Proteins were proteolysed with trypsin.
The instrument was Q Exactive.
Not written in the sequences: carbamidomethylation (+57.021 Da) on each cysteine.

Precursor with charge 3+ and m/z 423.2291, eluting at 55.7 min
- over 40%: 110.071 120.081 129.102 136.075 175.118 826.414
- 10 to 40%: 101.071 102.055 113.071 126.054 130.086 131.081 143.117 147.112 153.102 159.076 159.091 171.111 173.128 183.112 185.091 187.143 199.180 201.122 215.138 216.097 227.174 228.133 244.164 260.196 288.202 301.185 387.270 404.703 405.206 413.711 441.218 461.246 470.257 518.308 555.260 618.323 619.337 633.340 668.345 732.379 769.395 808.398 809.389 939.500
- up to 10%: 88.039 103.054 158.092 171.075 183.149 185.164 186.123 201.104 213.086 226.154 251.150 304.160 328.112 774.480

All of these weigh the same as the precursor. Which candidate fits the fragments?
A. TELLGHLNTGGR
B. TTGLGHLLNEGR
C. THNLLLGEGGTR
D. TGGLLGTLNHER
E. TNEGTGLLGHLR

Answer: D

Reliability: very high, 99%
Marked peaks:
ion	m/z
y1 +R	175.118
y2 +E	304.160
y3 +H	441.218
y4 +N	555.260
y5 +L	668.345
y6 +T	769.395
y7 +G	826.414
y7^2	413.711
y8 +L	939.500
y8^2	470.257
b2 +TG	159.076
b3 +G	216.097
y1-NH3	158.092
y7-H2O	808.398
y7-NH3	809.389
y7-H2O^2	404.703
y8-H2O^2	461.246
a2	131.081
int. GGL	228.133
Imm-E	102.055
Imm-H	110.071